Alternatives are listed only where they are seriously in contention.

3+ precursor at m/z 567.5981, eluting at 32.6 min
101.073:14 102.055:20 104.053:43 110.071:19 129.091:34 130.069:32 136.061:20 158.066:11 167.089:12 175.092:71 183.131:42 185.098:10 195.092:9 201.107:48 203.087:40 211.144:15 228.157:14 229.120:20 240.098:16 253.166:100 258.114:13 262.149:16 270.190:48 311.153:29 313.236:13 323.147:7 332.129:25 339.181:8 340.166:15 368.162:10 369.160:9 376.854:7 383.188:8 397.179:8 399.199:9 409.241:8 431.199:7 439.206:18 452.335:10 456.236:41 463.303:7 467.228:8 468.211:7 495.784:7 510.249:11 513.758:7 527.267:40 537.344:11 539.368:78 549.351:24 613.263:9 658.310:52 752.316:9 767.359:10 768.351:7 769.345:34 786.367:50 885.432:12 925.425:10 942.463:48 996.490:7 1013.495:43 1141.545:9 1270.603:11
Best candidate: MAEVEQAGVQMAGHSR
Assignment confidence: high, 99%
Other contenders: -
Mods: none | Formula: C68H113N23O24S2 | Cleavages seen: 12 of 15 | Protein: Phage shock protein A (IM30), suppresses sigma54-dependent transcription (Cgl1961, Q8NP60) | Residues: 214-229 | Species: Corynebacterium glutamicum | Precursor neutral mass: 1699.772 Da
Peak annotations:
102.055	imm E
104.053	imm M
110.071	imm H
175.092	a2
203.087	b2
229.120	int. EV
262.149	y2
332.129	b3
431.199	b4
439.206	y4-NH3
456.236	y4
510.249	y5-NH3
527.267	y5
658.310	y6
768.351	y7-H2O
769.345	y7-NH3
786.367	y7
885.432	y8
925.425	y9-NH3
942.463	y9
1013.495	y10
1141.545	y11
1270.603	y12

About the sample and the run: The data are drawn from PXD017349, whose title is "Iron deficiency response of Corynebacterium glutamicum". organism=Corynebacterium glutamicum ATCC 13032. The study examines how the soil bacterium Corynebacterium glutamicum adjusts its proteome to iron limitation during growth in glucose minimal medium. Wild-type cells were grown with regular (36 µM) or low (1 µM) iron in biological triplicates, with technical replicates, and harvested in late exponential phase. They were analysed by shotgun nanoLC-MS/MS and SWATH-MS quantification. The sample: strain: ATCC 13032; genotype: wild type; material: cells; medium: glucose minimal medium; time: late exponential phase; treatment: regular iron; dose: 36 µM iron. Digested with trypsin. Instrument | TripleTOF 6600.